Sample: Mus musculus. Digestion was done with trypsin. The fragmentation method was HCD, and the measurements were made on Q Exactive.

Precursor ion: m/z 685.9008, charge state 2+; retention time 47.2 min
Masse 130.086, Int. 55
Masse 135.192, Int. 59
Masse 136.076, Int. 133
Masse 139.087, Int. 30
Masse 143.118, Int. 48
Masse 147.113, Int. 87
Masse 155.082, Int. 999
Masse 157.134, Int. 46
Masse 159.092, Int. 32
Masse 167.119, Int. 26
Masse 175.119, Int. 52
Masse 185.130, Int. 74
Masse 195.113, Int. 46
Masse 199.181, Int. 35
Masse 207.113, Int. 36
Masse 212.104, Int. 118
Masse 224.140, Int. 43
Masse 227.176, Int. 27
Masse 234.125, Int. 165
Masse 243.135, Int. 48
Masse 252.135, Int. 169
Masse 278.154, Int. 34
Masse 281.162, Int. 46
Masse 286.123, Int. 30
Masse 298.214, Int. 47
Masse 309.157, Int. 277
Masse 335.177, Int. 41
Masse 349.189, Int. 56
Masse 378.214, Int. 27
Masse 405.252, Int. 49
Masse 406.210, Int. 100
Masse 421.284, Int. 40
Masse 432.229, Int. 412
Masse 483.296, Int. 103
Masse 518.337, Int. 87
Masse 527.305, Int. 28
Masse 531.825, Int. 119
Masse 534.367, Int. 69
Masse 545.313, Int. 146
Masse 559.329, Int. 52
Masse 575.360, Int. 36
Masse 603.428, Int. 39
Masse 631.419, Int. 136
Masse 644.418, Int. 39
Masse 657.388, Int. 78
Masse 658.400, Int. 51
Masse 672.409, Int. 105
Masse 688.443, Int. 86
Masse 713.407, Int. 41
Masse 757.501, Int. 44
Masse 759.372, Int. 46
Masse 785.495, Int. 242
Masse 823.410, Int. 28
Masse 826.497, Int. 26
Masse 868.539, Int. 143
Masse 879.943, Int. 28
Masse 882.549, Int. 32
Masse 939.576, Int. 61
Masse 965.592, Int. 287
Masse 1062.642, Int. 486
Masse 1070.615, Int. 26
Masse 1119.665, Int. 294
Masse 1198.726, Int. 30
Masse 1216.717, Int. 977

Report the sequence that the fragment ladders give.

Precursor record: m/z 685.9008 | charge 2+ | neutral mass 1369.787 Da.

Stepping through the y ions from the C-terminus, beginning from water plus a proton (19.018):
y1 147.113: +128.095 = K
y2 278.154: +131.041 = M
y3 335.177: +57.023 = G
y4 432.229: +97.052 = P
y5 545.313: +113.084 = L/I
y6 658.400: +113.087 = L/I
y8 868.539: +210.139 = a gap consistent with L/I + P
y9 965.592: +97.053 = P
y10 1062.642: +97.050 = P
y11 1119.665: +57.023 = G
y12 1216.717: +97.052 = P
Whole peptide (MH+) minus the last y ion: 154.08 = a gap consistent with G + P

b series read N-terminus first; origin at a proton (1.007):
b2 155.082: +154.075 = a gap consistent with G + P
b3 252.135: +97.053 = P
b4 309.157: +57.022 = G
b5 406.210: +97.053 = P
b 713.407: +307.197 = an unassigned stretch
b 826.497: +113.090 = L/I
b 939.576: +113.079 = L/I

Reading, N- to C-terminus: [154.075]PGPP[210.139]LLPGMK (unresolved stretches are given as masses). Each L may be isoleucine.

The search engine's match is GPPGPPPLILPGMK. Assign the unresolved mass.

- GP: calculated 154.074, observed 154.075
- PL: calculated 210.137, observed 210.139
Peptide mass: 1369.779 Da (calculated).

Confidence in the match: very high, 99%
Fragment assignments: 130.09 y1-NH3 | 147.11 y1 | 155.08 b2 | 167.12 internal PP-CO | 195.11 internal PP | 199.18 internal LI-CO | 224.14 a3 | 227.18 internal LI | 234.13 b3-H2O | 252.14 b3 | 278.15 y2 | 281.16 a4 | 286.12 internal PGM | 309.16 b4 | 335.18 y3 | 349.19 internal PPGP | 378.21 a5 | 405.25 internal PPPL | 406.21 b5 | 421.28 internal PPLI | 432.23 y4 | 483.30 y9++ | 518.34 internal PPPLI | 531.83 y10++ | 534.37 internal PPLIL | 545.31 y5 | 559.33 internal PGPPPL | 631.42 internal PPPLIL | 657.39 y13++ | 658.40 y6 | 713.41 b8 | 826.50 b9 | 868.54 y8 | 939.58 b10 | 965.59 y9 | 1062.64 y10 | 1119.67 y11 | 1216.72 y12